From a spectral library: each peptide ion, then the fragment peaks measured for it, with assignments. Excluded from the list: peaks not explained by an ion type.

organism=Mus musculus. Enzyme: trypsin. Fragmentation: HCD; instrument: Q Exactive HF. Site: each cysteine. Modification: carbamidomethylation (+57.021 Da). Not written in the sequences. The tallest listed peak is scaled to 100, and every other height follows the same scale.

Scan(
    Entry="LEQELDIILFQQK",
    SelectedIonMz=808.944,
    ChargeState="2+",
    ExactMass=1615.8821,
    productMz=np.array([120.080, 129.102, 130.086, 147.112, 215.138, 227.174, 229.117, 230.112, 240.096, 243.133, 257.123, 257.159, 258.107, 258.143, 275.170, 276.133, 342.201, 354.164, 371.191, 385.217, 386.201, 387.149, 403.229, 455.282, 471.242, 486.217, 500.233, 550.296, 663.380, 678.879, 728.340, 776.463, 889.545, 1004.572, 1117.656, 1246.695]),
    rel_int=np.array([40, 54, 21, 48, 75, 16, 50, 23, 51, 65, 15, 23, 73, 35, 30, 19, 34, 20, 62, 41, 54, 15, 36, 28, 15, 16, 35, 100, 95, 21, 19, 79, 37, 72, 47, 33]),
    assignment=["immonium F", "y1-H2O", "y1-NH3", "y1", "a2", "int(II)", "int(LD)", "int(EQ-CO)", "int(EQ-H2O)", "b2", "int(QQ)", "y2-H2O", "int(EQ)", "y2-NH3", "y2", "int(FQ)", "int(LDI)", "b3-NH3", "b3", "y3-H2O", "y3-NH3", "int(EQE)", "y3", "int(LDII)", "int(ELDI)", "int(QELD)", "b4", "y4", "y5", "y11-H2O²⁺", "b6", "y6", "y7", "y8", "y9", "y10"]
)
Confidence: secure, 99%